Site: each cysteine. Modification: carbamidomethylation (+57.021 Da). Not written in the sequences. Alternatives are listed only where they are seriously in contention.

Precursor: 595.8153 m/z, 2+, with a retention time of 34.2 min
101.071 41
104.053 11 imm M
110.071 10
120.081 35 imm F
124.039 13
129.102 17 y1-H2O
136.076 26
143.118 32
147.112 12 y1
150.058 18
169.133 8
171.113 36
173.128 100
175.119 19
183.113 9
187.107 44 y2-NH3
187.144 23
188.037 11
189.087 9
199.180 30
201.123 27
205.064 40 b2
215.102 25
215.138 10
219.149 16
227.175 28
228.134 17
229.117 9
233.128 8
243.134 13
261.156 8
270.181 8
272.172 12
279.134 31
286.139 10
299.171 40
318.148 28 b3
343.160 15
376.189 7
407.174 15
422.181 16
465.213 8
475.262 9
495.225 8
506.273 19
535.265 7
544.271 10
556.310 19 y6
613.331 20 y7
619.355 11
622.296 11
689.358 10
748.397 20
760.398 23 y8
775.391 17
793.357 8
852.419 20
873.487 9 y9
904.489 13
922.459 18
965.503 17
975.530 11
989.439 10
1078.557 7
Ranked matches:
1. GM(ox)LLFGPPGTGK: very strong
Mass error: -0.4 ppm
Matched intensity: 22%
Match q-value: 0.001

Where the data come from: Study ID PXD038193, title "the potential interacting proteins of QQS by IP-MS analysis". The sample under study is from Arabidopsis thaliana. The sample: material: anthers; time: flower stage 12-15; genotype: QQS overexpression (35S:QQS-Flag); extract: anti-FLAG immunoprecipitation. Proteolysis: trypsin. The peptide ions were fragmented by HCD; the mass spectrometer was LTQ.